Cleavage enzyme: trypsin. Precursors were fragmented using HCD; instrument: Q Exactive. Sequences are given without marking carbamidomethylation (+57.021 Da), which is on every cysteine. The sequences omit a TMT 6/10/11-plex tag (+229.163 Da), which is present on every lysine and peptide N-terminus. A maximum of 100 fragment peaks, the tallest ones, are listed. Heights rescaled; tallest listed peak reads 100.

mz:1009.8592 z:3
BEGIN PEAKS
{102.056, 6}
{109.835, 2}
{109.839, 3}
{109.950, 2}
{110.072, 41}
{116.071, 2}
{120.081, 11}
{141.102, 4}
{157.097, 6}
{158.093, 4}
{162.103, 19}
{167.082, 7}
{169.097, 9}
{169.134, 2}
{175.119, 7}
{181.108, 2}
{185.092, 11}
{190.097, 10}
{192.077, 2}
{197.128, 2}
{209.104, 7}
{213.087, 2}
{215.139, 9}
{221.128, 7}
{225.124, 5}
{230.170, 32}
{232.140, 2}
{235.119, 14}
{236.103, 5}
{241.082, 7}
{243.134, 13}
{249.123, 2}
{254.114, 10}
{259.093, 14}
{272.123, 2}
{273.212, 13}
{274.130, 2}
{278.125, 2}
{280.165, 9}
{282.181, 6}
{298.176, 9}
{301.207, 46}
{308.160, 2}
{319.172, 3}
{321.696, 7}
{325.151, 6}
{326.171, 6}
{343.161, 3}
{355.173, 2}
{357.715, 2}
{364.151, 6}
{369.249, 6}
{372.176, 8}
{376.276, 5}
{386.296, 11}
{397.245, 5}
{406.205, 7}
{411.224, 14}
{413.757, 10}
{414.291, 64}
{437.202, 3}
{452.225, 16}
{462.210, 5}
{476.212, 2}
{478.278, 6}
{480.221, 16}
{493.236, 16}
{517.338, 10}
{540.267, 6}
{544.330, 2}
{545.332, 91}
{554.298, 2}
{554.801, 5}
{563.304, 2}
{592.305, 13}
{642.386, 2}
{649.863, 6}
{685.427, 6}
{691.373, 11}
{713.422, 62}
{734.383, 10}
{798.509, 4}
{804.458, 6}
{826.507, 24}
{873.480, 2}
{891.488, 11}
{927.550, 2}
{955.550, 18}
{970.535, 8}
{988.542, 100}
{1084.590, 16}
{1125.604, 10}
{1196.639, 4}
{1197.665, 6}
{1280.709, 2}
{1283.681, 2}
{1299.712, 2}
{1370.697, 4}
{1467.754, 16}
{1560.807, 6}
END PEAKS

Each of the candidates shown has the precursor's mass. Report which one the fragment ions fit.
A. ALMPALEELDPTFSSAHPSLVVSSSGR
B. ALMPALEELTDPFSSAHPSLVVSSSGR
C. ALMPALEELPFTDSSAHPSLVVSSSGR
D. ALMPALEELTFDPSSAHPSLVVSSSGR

D, that is, ALMPALEELTFDPSSAHPSLVVSSSGR. A count of matched b and y ions gives 24 for A, 24 for B, 24 for C and 27 for D.

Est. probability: 0.99
Fragment ions:
mz,ion
102.056,imm E
110.072,imm H
120.081,imm F
141.102,PA-CO internal
157.097,PS-CO internal
158.093,y(1)-NH3+
167.082,PS-H2O internal
169.097,PA internal
175.119,y(1)+
181.108,AH-CO internal
185.092,PS internal
197.128,LT-H2O internal
209.104,AH internal
213.087,DP internal
215.139,LT internal
221.128,TF-CO internal
225.124,LE-H2O internal
230.170,cleaved tag
232.140,y(2)+
235.119,HP internal
241.082,EE-H2O internal
243.134,LE internal
249.123,TF internal
254.114,PSS-H2O internal
259.093,EE internal
272.123,PSS internal
273.212,a(1)+
280.165,PSL-H2O internal
282.181,PAL internal
298.176,PSL internal
301.207,b(1)+
319.172,y(3)+
343.161,PSSA internal
364.151,TFD internal
372.176,LEE internal
386.296,a(2)+
397.245,PSLV internal
406.205,y(4)+
411.224,PALE internal
414.291,b(2)+
476.212,y(5)-NH3+
480.221,PSSAH internal
493.236,y(5)+
517.338,a(3)+
540.267,PALEE internal
545.332,b(3)+
554.298,y(11)-H2O++
563.304,y(11)++
592.305,y(6)+
642.386,b(4)+
685.427,a(5)+
691.373,y(7)+
713.422,b(5)+
734.383,y(15)++
798.509,a(6)+
804.458,y(8)+
826.507,b(6)+
873.480,y(9)-H2O+
891.488,y(9)+
927.550,a(7)+
955.550,b(7)+
970.535,y(10)-H2O+
988.542,y(10)+
1084.590,b(8)+
1125.604,y(11)+
1196.639,y(12)+
1197.665,b(9)+
1280.709,b(10)-H2O+
1283.681,y(13)+
1370.697,y(14)+
1467.754,y(15)+
1560.807,b(12)+